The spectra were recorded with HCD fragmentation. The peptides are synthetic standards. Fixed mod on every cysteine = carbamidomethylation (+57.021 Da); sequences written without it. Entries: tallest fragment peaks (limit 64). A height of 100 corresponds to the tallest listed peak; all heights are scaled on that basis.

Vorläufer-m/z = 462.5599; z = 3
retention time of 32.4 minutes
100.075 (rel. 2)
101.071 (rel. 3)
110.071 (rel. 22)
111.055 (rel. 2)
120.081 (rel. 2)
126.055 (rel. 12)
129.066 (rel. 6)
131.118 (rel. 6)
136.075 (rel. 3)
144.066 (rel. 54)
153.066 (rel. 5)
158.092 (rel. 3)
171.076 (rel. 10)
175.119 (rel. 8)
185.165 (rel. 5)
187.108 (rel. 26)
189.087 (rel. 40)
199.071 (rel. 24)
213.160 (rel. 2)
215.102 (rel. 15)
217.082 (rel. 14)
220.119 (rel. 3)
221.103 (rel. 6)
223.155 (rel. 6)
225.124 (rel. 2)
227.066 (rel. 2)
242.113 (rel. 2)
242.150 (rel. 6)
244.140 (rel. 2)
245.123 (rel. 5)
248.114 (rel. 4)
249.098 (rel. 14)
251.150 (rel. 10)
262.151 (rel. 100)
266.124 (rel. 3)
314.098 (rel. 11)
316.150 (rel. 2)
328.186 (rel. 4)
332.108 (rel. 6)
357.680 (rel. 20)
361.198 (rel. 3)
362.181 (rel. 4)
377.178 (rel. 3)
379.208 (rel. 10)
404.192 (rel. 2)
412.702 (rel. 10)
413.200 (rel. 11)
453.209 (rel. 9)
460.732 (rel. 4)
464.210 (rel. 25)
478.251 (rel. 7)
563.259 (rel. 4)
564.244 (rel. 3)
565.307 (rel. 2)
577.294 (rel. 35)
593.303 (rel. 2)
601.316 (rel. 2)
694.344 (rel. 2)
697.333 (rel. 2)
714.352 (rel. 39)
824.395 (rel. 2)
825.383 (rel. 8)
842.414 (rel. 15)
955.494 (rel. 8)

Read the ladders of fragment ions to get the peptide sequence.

Precursor at m/z 462.5599 and 3+, hence neutral mass 1384.658 Da.

y ladder as read from the C-terminus, with water plus a proton (19.018) as the base:
y1 175.119: +156.101 = R
y2 262.151: +87.032 = S
y3 377.178: +115.027 = D
y4 464.210: +87.032 = S
y5 577.294: +113.084 = L/I
y6 714.352: +137.058 = H
y7 842.414: +128.062 = Q
y8 955.494: +113.080 = L/I
From: last y ion; to: whole peptide (MH+); difference: 430.17 = residues left unassigned

b series, reading in from the N-terminus, initial value a proton (1.007):
b2 217.082: +216.075 = tentatively D + T, or E + S, order unknown
b3 332.108: +115.026 = D

Given the precursor mass, the b ion at 332.108 and the y ion at 955.494 break bonds that are 99.07 apart: V

Partial sequence: [gap 216.075]DVLQHLSDSR. I and L are not distinguished.

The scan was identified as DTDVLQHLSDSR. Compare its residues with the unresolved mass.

DT accounts for the 216.075 gap (calc. 216.075).
Calculated mass 1384.658 Da; observed 1384.658 Da.

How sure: 99%
Identified fragments: 262.15 is y2+, 189.09 is a2+, 714.35 is y6+, 577.29 is y5+, 187.11 is internal-DV-CO, 464.21 is y4+, 199.07 is b2-H2O+, 110.07 is immonium H, 357.68 is y6++, 842.41 is y7+, 215.10 is internal-DV, 217.08 is b2+, 314.10 is b3-H2O+, 413.20 is y7-NH3++, 412.70 is y7-H2O++, 379.21 is internal-LQH, 251.15 is internal-HL, 453.21 is internal-HLSD, 955.49 is y8+, 175.12 is y1+, 825.38 is y7-NH3+, 478.25 is y8++, 223.16 is internal-HL-CO, 332.11 is b3+, 242.15 is internal-LQ, 245.12 is y2-NH3+, 185.17 is internal-VL-CO, 328.19 is internal-DVL, 101.07 is immonium Q, 377.18 is y3+, 266.12 is internal-QH, 158.09 is y1-NH3+, 697.33 is y6-NH3+, 824.40 is y7-H2O+, 213.16 is internal-VL, 244.14 is y2-H2O+, 316.15 is internal-TDV